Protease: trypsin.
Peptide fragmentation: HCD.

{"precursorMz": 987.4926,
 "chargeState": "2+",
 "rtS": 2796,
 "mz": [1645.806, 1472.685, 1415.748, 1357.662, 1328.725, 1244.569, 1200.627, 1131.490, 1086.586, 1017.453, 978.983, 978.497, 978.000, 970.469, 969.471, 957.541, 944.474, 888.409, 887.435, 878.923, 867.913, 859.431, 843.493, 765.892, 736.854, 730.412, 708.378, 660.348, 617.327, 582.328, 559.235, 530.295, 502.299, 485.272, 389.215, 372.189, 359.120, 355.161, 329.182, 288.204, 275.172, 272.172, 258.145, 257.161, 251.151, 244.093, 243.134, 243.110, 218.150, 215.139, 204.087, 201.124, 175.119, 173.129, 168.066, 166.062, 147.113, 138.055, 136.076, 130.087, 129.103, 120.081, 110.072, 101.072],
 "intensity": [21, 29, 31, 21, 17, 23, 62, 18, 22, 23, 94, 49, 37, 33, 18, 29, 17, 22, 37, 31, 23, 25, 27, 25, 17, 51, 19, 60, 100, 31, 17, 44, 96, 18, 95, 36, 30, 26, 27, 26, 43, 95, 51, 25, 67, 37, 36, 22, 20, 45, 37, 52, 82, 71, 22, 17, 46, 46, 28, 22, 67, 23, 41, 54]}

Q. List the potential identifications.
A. SLQDDSKNENLLDLNQK
Posterior probability: 0.99

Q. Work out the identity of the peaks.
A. 101.072: Imm-Q, 129.103: y1-H2O, 130.087: y1-NH3, 147.113: y1, 173.129: a2, 201.124: b2, 243.110: internal-NQ, 244.093: internal-QD, 257.161: y2-H2O, 258.145: y2-NH3, 275.172: y2, 329.182: b3, 359.120: internal-QDD, 372.189: y3-NH3, 389.215: y3, 485.272: y4-NH3, 502.299: y4, 559.235: b5, 617.327: y5, 708.378: y12++, 730.412: y6, 736.854: b13++, 765.892: y13++, 843.493: y7, 878.923: y15-NH3++, 887.435: y15++, 888.409: b8, 957.541: y8, 978.497: precursor-H2O++, 978.983: precursor-NH3++, 1017.453: b9, 1086.586: y9, 1131.490: b10, 1200.627: y10, 1244.569: b11, 1328.725: y11, 1357.662: b12, 1415.748: y12, 1472.685: b13, 1645.806: y14

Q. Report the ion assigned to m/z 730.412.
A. m/z 730.412 = y6; the last 6 residues (LDLNQK), charge 1+.

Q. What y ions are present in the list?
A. y1, y2, y3, y4, y5, y6, y7, y8, y9, y10, y11, y12, y13, y14 and y15.

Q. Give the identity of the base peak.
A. The signal at m/z 617.327 corresponds to y5, namely the last 5 residues (DLNQK), charge 1+.